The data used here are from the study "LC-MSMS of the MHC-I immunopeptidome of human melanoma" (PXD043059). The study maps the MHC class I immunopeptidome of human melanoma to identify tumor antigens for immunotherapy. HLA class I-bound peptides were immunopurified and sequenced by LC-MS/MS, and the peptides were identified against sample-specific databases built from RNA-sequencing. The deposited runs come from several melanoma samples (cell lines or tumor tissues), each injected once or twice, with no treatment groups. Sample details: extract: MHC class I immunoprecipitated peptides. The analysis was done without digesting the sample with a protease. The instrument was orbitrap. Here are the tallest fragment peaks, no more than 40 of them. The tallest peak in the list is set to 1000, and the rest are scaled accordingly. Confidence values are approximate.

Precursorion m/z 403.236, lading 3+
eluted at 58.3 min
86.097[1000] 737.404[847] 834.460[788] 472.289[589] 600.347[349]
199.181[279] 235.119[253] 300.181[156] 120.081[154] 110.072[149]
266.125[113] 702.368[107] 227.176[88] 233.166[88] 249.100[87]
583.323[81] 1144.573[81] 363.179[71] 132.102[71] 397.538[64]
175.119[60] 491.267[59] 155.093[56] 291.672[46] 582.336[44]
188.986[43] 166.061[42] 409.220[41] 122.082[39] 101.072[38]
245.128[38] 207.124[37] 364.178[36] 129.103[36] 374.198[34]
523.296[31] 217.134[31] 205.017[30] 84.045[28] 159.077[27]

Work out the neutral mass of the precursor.
1206.686 Da, obtained as 3 × (m/z − 1.00728).

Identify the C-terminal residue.
R, that is, arginine.

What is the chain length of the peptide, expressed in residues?
It has 10 residues.

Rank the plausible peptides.
1. ILFPHQPLSR, 99%

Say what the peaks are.
* 86.097 = imm(L/I)
* 737.404 = y6
* 834.460 = y7
* 472.289 = y4
* 600.347 = y5
* 199.181 = a2
* 235.119 = int. PH
* 120.081 = imm(F)
* 110.072 = imm(H)
* 266.125 = int. HQ
* 227.176 = b2
* 583.323 = y5-NH3
* 363.179 = int. PHQ
* 175.119 = y1
* 491.267 = y8^2
* 291.672 = y5-H2O^2
* 582.336 = y5-H2O
* 409.220 = y7-NH3^2
* 101.072 = imm(Q)
* 245.128 = y2-NH3
* 207.124 = int. PH-CO
* 84.045 = imm(Q-NH3)

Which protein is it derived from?
WD repeat-containing protein 20 (WDR20, Q8TBZ3), residues 387 to 396.

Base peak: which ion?
The peak at m/z 86.097 belongs to imm(L/I), i.e. the immonium ion of leucine or isoleucine.

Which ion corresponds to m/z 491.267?
Ion: y8^2. m/z: 491.267. Corresponds to the last 8 residues (FPHQPLSR), charge 2+.

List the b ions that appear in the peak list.
b2.